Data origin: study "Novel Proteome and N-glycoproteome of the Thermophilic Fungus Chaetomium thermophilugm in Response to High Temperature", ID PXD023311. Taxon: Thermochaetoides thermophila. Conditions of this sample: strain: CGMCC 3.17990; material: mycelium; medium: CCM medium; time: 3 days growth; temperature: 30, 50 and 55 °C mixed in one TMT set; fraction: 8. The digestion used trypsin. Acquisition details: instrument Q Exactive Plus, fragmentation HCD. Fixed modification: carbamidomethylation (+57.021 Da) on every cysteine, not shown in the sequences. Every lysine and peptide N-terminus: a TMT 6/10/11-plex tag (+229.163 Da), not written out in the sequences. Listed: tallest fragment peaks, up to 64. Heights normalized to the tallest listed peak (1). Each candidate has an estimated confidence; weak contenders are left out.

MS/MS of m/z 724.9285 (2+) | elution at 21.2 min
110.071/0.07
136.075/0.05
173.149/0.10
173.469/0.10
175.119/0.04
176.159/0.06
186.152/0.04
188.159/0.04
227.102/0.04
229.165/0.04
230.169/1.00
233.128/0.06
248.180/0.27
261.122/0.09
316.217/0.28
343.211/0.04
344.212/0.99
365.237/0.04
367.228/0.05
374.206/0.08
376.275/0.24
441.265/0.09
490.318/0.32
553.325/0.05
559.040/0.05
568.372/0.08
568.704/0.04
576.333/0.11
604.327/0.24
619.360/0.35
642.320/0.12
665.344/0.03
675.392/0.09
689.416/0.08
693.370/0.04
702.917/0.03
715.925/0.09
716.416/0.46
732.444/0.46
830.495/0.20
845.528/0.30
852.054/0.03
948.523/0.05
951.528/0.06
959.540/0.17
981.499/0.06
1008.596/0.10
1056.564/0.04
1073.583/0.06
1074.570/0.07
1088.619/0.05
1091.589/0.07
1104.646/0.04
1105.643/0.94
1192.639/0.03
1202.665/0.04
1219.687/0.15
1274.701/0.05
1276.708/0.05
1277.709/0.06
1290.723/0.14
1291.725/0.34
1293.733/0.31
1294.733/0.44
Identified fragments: whole tag at 230.169; b1 at 344.212; y7 at 1105.643; prec-NH3^2+ at 716.416; y4 at 732.444; y3 at 619.360; y2 at 490.318; y5 at 845.528; a1 at 316.217; b3 at 604.327; y1 at 376.275; b5 at 830.495; b6 at 959.540; a3 at 576.333; y6 at 1008.596; prec-H2O^2+ at 715.925; b2 at 441.265; int(PY) at 261.122; int(PYL) at 374.206; b7 at 1073.583; int(PY-CO) at 233.128; y7-NH3 at 1088.619; y7^2+ at 553.325; imm Y at 136.075; b7-NH3 at 1056.564
Suggested sequence: NPYLLENK - 0.99
Elemental formula: C61[13C]8H111N13[15N]2O18
Monoisotopic mass: 1447.8441 Da
Mass error: -1.1 ppm
Explained intensity: 66%
Bond coverage: 7 of 7
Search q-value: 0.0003
Protein's organism: Chaetomium thermophilum
Precursor neutral mass: 1447.842 Da